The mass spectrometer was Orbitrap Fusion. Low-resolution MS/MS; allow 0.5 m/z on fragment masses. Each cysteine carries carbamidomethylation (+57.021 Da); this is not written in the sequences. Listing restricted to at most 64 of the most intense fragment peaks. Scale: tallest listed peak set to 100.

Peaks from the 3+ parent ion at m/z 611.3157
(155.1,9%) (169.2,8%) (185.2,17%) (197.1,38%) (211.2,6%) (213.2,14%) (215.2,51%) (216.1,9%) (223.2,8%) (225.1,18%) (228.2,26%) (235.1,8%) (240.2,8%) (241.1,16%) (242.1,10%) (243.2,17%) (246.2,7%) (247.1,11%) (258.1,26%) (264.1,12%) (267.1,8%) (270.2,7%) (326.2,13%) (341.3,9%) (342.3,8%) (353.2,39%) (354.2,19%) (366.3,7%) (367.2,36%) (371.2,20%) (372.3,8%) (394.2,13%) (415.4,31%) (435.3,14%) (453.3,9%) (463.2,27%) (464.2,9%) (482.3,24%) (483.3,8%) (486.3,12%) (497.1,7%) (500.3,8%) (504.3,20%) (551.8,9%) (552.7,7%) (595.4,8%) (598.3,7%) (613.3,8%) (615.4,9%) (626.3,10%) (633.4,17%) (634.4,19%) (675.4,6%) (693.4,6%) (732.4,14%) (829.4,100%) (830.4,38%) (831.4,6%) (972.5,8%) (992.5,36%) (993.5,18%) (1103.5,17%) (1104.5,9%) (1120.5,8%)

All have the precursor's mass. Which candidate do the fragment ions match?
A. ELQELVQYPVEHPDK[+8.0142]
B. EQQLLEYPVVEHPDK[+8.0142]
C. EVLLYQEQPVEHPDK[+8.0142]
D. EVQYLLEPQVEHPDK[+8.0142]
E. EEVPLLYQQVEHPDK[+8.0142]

A

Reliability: very high
Interpreted peaks:
  155.1 y1
  215.2 a2
  225.1 b2-H2O
  243.2 b2
  270.2 y2
  353.2 b3-H2O
  367.2 y3
  371.2 b3
  415.4 y7^2
  482.3 b4-H2O
  486.3 y4-H2O
  497.1 y8^2
  500.3 b4
  504.3 y4
  551.8 y9-H2O^2
  595.4 b5-H2O
  613.3 b5
  615.4 y5-H2O
  633.4 y5
  732.4 y6
  829.4 y7
  830.4 y7 isotope
  992.5 y8
  993.5 y8 isotope
  1103.5 y9-NH3
  1104.5 y9-NH3 isotope
  1120.5 y9